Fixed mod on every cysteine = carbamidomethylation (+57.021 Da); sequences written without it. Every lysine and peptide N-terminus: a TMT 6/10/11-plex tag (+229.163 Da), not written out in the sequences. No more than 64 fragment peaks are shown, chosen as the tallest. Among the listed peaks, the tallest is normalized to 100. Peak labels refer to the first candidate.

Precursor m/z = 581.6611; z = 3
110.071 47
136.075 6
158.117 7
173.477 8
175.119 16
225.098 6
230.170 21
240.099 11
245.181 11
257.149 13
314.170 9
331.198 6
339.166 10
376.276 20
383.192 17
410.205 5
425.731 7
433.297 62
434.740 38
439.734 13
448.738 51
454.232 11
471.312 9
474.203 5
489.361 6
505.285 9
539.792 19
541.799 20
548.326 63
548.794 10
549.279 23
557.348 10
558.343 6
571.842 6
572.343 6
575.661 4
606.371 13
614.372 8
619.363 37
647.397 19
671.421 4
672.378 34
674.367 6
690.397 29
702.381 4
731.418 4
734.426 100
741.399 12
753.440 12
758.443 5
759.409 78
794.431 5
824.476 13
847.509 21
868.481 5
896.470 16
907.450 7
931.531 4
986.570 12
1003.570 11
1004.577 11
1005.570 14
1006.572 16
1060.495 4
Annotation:
ion	m/z
y1 +K	376.276
y2 +G	433.297
y3 +D	548.326
y4 +V	647.397
y5 +S	734.426
y6 +I	847.509
b3 +IVD	557.348
b4 +D	672.378
b5 +S	759.409
b6 +H	896.470
b6^2+	448.738
b7^2+ +I	505.285
b8^2+ +S	548.794
b5-18	741.399
b6-18^2+	439.734
b8-18^2+	539.792
a5	731.418
precursor-18^3+	575.661
int(SH)	225.098
immonium H	110.071
cleaved tag	230.170
Peptide candidates:
#1 IVDDSHISVDGK - 0.99
Molecular formula: C70[13C]8H129N17[15N]2O25
Matched intensity: 57%
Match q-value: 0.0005
Organism: Chlamydomonas reinhardtii
Measured neutral mass: 1741.961 Da
Order not shown by the fragments: I1-D3

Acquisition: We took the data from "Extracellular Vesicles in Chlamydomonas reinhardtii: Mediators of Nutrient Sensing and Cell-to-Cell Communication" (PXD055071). Sample: Chlamydomonas reinhardtii. Sample details: material: extracellular vesicles from culture medium. The protease used was trypsin. Instrument: Orbitrap Fusion; fragmentation: HCD.